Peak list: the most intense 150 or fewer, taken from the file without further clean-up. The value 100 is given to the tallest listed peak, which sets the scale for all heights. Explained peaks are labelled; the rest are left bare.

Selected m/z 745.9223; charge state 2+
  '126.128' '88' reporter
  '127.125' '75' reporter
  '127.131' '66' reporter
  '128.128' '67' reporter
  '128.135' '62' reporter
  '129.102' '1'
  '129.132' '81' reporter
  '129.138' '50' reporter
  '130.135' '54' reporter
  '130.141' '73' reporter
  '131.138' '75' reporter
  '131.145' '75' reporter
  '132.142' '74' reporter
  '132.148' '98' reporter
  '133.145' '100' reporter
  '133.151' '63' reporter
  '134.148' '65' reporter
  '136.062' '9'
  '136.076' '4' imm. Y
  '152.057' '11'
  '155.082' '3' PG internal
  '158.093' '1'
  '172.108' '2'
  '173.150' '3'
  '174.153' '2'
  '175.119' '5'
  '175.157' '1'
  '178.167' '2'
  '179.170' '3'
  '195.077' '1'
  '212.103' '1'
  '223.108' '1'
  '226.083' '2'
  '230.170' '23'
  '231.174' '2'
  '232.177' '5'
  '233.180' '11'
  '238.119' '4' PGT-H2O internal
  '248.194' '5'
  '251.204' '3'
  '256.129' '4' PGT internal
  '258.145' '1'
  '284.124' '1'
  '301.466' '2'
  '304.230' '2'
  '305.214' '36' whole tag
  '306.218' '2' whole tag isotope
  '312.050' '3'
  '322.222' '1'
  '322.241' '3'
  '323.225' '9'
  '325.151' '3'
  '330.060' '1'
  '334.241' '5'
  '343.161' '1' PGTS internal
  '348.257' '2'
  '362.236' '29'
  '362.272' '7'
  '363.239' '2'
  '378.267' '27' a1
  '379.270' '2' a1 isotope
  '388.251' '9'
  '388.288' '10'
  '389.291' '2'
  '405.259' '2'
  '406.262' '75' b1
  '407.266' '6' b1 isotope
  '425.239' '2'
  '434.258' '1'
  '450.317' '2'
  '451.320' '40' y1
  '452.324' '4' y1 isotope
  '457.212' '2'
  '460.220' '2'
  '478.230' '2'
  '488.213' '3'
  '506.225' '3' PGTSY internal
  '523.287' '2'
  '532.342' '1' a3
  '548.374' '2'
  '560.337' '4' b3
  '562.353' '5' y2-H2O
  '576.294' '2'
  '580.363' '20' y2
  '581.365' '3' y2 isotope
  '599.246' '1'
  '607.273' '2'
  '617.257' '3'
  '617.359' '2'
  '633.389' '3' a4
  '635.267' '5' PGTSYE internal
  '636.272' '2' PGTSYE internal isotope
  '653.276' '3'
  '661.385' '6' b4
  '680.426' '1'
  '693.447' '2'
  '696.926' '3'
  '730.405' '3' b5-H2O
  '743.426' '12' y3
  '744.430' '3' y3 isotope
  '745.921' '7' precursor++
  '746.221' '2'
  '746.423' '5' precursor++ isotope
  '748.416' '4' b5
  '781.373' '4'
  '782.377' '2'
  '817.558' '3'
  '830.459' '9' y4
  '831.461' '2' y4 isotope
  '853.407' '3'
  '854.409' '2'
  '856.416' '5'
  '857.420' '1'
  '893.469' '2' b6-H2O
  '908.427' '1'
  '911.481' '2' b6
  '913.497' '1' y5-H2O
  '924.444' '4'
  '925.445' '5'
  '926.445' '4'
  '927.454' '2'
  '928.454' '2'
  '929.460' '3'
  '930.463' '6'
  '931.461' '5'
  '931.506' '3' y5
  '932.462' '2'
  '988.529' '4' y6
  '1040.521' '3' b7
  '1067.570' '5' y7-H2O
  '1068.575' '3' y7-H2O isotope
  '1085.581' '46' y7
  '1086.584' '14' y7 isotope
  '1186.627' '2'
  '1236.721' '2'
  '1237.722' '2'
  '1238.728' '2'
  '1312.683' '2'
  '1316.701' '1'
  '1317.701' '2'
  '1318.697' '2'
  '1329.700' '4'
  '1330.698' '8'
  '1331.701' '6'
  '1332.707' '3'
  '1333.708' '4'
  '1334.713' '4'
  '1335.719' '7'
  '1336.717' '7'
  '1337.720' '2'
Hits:
1) [TMTpro]-TPGTSYEK[TMTpro]	99%
Theoretical neutral mass: 1489.8274 Da
Precursor mass error: +1.8 ppm
Backbone bonds with an ion: 7 of 7
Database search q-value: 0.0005
Protein: WD repeat-containing protein 76 (Wdr76, A6PWY4)
Residues: 432-439
Observed mass: 1489.830 Da
Residues whose order the peaks leave open: none

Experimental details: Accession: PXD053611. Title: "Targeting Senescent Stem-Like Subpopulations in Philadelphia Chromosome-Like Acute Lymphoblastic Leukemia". The material is from Mus musculus. Recorded for this sample: run type: fraction series; material: leukemia cells from xenograft; health: CRLF2-rearranged Ph-like B-cell acute lymphoblastic leukemia; treatment: ruxolitinib in vivo; extract: TiO2 phosphopeptide enrichment; mixed channels: ruxolitinib 0, 3, 7, 28, 56 days in two xenograft models; fraction: 15. Protease: trypsin. The spectra come from Q Exactive HF, and fragmentation was by HCD.